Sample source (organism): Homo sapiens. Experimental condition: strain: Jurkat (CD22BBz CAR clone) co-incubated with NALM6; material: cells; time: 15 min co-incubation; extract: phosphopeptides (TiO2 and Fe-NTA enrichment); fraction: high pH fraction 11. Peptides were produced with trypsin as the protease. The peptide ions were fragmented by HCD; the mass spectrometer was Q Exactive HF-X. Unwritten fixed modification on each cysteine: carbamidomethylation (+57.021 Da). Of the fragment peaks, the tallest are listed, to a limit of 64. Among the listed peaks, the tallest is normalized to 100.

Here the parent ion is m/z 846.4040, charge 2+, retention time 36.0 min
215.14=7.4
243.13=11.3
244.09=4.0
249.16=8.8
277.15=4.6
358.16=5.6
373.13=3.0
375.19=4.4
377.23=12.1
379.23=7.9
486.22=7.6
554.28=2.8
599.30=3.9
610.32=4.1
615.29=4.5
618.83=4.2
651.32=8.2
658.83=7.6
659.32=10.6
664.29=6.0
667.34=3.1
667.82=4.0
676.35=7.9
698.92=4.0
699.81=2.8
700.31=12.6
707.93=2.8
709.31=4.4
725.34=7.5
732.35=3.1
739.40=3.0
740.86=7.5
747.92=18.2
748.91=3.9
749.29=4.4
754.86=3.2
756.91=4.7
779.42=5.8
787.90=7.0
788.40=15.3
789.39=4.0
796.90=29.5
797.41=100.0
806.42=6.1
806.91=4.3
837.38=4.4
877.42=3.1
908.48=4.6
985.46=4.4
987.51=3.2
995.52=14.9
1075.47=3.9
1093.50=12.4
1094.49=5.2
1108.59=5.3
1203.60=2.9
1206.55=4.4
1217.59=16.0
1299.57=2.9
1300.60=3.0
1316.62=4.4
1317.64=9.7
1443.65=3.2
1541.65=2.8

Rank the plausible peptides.
LEDQLSEGR(+6.02)NS(+79.97)PEK(+4.03)
Chance of being right: 99%

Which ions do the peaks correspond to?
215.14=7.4 [a2]
243.13=11.3 [b2]
244.09=4.0 [int(DQ)]
249.16=8.8 [n/a]
277.15=4.6 [n/a]
358.16=5.6 [b3]
373.13=3.0 [int(EDQ)]
375.19=4.4 [n/a]
377.23=12.1 [y3]
379.23=7.9 [n/a]
486.22=7.6 [b4]
554.28=2.8 [n/a]
599.30=3.9 [b5]
610.32=4.1 [n/a]
615.29=4.5 [n/a]
618.83=4.2 [y11-H3PO4++]
651.32=8.2 [n/a]
658.83=7.6 [n/a]
659.32=10.6 [n/a]
664.29=6.0 [n/a]
667.34=3.1 [n/a]
667.82=4.0 [y11++]
676.35=7.9 [y12-H3PO4++]
698.92=4.0 [n/a]
699.81=2.8 [n/a]
700.31=12.6 [n/a]
707.93=2.8 [n/a]
709.31=4.4 [n/a]
725.34=7.5 [y12++]
732.35=3.1 [n/a]
739.40=3.0 [n/a]
740.86=7.5 [y13-H3PO4++]
747.92=18.2 [n/a]
748.91=3.9 [n/a]
749.29=4.4 [n/a]
754.86=3.2 [n/a]
756.91=4.7 [n/a]
779.42=5.8 [n/a]
787.90=7.0 [n/a]
788.40=15.3 [n/a]
789.39=4.0 [n/a]
796.90=29.5 [n/a]
797.41=100.0 [precursor-H3PO4++]
806.42=6.1 [n/a]
806.91=4.3 [n/a]
837.38=4.4 [precursor-H2O++]
877.42=3.1 [y7]
908.48=4.6 [y8-H3PO4]
985.46=4.4 [n/a]
987.51=3.2 [n/a]
995.52=14.9 [y9-H3PO4]
1075.47=3.9 [y9-H2O]
1093.50=12.4 [y9]
1094.49=5.2 [n/a]
1108.59=5.3 [y10-H3PO4]
1203.60=2.9 [n/a]
1206.55=4.4 [n/a]
1217.59=16.0 [b11-H3PO4]
1299.57=2.9 [n/a]
1300.60=3.0 [n/a]
1316.62=4.4 [y11-H2O]
1317.64=9.7 [n/a]
1443.65=3.2 [n/a]
1541.65=2.8 [b13]

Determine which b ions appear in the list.
b2, b3, b4, b5 and b13.

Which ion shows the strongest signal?
m/z 797.41 = precursor-H3PO4++; the whole peptide after loss of phosphoric acid.

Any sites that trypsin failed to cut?
No.

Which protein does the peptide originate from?
Zinc finger protein 318 (ZNF318, Q5VUA4), residues 1233 to 1246.